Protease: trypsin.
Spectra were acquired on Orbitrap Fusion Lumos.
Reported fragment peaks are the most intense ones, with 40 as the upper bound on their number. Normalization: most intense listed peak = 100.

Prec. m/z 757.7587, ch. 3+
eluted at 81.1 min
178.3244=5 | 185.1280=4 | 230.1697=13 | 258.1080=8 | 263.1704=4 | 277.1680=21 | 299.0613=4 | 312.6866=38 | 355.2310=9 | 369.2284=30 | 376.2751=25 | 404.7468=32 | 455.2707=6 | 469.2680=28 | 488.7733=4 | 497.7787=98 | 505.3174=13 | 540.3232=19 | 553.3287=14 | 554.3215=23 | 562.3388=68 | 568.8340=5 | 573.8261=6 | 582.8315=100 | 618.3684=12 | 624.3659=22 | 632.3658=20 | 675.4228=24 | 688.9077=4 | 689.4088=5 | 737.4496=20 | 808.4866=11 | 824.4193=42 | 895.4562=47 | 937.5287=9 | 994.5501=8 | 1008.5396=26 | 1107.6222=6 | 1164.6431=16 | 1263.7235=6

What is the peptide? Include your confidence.
[+229.1629]-VSHALAEGLGVIAC[+45.9877]IGEK[+229.1629]
Est. probability: 0.99

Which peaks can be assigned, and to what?
376.28  y1
505.32  y2
562.34  y3
675.42  y4
824.42  y5
895.46  y6
1008.54  y7
553.33  b3
277.17  b3++
624.37  b4
312.69  b4++
737.45  b5
369.23  b5++
808.49  b6
404.75  b6++
937.53  b7
469.27  b7++
994.55  b8
497.78  b8++
554.32  b9++
582.83  b10++
1263.72  b11
632.37  b11++
688.91  b12++
488.77  b8-H2O++
573.83  b10-H2O++
185.13  internal-AL
258.11  internal-AEG
230.17  intact tag
689.41  b12++ isotope

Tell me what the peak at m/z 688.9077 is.
mz=688.9077; ion=b12++; description=the first 12 residues (VSHALAEGLGVI), charge 2+

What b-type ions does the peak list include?
b3, b4, b5, b6, b7, b8, b9, b10, b11 and b12.